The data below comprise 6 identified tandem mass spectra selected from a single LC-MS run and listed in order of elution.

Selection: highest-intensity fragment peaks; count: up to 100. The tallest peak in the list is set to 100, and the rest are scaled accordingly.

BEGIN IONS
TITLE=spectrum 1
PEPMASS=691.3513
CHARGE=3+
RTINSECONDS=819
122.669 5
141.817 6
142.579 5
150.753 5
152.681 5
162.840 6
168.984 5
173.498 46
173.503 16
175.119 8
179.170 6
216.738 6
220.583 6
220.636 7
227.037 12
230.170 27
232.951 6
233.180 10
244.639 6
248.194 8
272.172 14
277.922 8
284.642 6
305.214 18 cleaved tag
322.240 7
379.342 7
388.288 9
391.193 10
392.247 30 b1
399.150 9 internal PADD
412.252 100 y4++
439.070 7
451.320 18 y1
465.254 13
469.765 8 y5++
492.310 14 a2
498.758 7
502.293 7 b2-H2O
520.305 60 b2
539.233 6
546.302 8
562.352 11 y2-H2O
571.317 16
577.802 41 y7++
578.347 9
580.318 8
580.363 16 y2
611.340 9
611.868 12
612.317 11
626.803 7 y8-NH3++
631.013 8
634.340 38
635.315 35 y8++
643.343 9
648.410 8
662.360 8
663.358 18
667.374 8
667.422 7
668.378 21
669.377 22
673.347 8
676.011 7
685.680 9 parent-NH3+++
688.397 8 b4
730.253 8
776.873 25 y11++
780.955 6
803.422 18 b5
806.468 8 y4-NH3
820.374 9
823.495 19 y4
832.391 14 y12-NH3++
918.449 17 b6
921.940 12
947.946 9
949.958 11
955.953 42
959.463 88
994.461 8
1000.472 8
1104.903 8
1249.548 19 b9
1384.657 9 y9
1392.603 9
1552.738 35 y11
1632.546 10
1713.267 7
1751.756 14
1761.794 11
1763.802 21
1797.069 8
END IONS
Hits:
- [TMTpro]-SQPADDSEDSREK[TMTpro] (confidence 99%)
Elemental formula: C72[13C]14H140N20[15N]4O34
Share of listed intensity explained: 40%
Order taken from the database: P3-A4, S7-E8, S10-R11

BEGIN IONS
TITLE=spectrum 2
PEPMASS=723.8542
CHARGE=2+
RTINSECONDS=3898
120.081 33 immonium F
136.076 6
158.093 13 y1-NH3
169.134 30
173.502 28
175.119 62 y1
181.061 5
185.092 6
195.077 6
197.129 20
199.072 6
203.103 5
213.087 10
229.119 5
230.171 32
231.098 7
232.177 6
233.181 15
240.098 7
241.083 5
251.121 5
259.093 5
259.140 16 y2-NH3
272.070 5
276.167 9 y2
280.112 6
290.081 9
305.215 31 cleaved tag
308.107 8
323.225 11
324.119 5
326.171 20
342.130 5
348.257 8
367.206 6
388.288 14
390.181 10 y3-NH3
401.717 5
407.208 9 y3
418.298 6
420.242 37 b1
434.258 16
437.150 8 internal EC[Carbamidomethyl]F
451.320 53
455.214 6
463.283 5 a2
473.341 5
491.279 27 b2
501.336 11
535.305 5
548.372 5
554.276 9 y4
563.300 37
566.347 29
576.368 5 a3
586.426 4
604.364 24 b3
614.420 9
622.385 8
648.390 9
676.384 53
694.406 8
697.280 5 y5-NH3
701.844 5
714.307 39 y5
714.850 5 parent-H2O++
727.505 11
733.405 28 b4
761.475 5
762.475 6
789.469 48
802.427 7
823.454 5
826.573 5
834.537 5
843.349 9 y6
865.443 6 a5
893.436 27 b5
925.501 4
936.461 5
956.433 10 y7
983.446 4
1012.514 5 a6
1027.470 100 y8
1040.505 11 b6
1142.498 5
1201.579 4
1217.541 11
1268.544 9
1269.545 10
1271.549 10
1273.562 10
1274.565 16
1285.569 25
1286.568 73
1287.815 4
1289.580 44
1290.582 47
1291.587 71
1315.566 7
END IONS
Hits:
- [TMTpro]-DAIEC[Carbamidomethyl]FMTR (confidence 99%)
Elemental formula: C55[13C]7H100N14[15N]2O19S2
Share of listed intensity explained: 34%
Order taken from the database: none

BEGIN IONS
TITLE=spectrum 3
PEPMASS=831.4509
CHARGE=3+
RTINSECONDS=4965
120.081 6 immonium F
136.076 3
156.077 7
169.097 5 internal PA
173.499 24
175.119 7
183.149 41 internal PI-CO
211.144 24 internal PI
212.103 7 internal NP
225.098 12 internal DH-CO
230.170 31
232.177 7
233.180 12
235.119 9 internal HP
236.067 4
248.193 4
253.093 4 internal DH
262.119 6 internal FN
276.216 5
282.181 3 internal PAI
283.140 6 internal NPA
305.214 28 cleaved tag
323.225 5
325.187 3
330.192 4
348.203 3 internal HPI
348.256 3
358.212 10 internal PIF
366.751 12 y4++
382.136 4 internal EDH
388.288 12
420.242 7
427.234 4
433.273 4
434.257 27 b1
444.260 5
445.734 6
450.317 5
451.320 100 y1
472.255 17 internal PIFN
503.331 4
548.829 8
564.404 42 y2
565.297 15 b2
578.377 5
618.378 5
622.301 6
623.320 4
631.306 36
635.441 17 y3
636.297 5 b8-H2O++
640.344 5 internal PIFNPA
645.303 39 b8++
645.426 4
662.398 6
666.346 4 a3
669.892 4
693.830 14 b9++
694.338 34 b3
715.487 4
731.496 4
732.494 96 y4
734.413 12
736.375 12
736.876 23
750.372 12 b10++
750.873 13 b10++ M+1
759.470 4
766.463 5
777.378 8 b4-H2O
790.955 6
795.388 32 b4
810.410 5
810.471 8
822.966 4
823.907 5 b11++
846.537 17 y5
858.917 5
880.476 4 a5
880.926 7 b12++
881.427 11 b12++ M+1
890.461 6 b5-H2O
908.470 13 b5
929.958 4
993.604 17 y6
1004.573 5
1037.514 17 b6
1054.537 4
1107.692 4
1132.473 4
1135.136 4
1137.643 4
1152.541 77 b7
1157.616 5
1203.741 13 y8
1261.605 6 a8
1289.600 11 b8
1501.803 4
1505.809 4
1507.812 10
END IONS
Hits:
- [TMTpro]-EMETLEDHPIFNPAIK[TMTpro] (confidence 99%)
Elemental formula: C100[13C]14H180N22[15N]4O33S
Share of listed intensity explained: 69%
Order taken from the database: none

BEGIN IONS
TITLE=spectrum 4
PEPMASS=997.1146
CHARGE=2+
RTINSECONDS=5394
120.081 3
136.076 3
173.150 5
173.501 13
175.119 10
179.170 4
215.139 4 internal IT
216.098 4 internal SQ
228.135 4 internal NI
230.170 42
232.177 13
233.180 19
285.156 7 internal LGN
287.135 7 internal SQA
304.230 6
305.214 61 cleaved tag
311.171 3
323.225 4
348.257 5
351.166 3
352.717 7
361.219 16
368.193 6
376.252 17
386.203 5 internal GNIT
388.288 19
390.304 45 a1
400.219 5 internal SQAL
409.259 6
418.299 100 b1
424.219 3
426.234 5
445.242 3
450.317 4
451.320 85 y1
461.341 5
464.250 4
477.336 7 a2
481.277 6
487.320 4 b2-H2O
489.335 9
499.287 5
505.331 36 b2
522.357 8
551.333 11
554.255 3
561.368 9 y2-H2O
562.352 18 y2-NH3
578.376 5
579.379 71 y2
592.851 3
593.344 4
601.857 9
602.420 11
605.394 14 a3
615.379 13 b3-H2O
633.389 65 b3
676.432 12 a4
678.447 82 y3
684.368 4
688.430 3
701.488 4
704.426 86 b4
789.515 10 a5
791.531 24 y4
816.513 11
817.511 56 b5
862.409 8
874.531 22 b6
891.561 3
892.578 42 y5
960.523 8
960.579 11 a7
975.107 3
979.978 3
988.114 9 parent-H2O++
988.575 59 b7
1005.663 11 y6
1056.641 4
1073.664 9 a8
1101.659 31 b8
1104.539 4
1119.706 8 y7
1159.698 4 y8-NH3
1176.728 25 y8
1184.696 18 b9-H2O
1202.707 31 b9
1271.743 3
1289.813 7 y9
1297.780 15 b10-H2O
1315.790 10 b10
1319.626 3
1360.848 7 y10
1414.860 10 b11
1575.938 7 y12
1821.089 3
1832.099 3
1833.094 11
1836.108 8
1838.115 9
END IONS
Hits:
- [TMTpro]-LSQALGNITIVQK[TMTpro] (confidence 99%)
Elemental formula: C77[13C]14H159N19[15N]4O25
Share of listed intensity explained: 75%
Order taken from the database: none

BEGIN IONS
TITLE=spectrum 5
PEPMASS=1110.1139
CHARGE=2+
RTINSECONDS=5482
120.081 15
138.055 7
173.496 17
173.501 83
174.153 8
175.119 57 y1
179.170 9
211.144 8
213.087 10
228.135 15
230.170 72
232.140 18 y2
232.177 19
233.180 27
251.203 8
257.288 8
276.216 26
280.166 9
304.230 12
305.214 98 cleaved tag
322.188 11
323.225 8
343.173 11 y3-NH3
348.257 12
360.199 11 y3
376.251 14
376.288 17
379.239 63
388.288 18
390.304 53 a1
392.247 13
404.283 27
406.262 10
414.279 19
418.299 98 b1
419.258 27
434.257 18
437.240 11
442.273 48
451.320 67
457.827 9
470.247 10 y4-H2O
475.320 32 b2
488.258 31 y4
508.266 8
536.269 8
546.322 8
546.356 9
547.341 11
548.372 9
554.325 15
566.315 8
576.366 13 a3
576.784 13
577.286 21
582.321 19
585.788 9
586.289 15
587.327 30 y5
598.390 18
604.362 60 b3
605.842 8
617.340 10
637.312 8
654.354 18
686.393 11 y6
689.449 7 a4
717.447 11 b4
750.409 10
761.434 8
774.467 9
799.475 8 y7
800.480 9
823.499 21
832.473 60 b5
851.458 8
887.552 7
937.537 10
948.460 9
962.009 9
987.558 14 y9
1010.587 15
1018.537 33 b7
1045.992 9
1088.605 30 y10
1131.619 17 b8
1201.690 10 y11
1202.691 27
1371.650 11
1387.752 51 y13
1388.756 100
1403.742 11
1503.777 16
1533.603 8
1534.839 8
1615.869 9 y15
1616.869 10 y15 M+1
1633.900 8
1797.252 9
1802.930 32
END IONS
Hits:
- [TMTpro]-LGELDGEITSTLVVQQGR (confidence 99%)
Elemental formula: C89[13C]7H164N24[15N]2O33
Share of listed intensity explained: 38%
Order taken from the database: G6-E7, S10-T11

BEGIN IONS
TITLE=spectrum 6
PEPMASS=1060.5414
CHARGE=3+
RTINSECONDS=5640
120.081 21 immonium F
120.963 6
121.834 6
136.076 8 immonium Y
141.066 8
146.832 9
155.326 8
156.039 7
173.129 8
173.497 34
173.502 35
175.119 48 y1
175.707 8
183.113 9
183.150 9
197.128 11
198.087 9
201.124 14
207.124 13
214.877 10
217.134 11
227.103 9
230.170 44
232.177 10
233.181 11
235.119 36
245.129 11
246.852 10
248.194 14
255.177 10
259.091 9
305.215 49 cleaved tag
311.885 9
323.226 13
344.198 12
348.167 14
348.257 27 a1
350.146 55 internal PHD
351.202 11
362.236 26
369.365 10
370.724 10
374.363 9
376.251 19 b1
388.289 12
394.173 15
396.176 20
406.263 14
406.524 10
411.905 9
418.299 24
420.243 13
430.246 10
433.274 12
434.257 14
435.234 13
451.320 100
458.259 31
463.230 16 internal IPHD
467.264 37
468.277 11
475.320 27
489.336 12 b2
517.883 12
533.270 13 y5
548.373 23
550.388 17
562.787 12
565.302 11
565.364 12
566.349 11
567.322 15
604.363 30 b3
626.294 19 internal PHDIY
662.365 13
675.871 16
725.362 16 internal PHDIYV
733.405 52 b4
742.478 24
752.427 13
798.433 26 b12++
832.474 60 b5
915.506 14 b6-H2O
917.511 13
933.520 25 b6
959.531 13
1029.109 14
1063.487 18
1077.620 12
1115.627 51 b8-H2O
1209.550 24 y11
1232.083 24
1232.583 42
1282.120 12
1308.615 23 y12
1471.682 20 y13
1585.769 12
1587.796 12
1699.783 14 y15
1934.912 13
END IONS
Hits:
- [TMTpro]-ALDEVTVTIPHDIYVFGTQENSVGDR (confidence 99%)
Elemental formula: C134[13C]7H220N34[15N]2O47
Share of listed intensity explained: 34%
Order taken from the database: V7-H11, F16-N21, S22-D25

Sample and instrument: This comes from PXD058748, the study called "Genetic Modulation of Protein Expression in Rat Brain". Species of origin: Rattus norvegicus. Experimental condition: material: whole brain. The proteins had been digested by trypsin. Peptides were fragmented with HCD and the spectra were recorded on Orbitrap Fusion.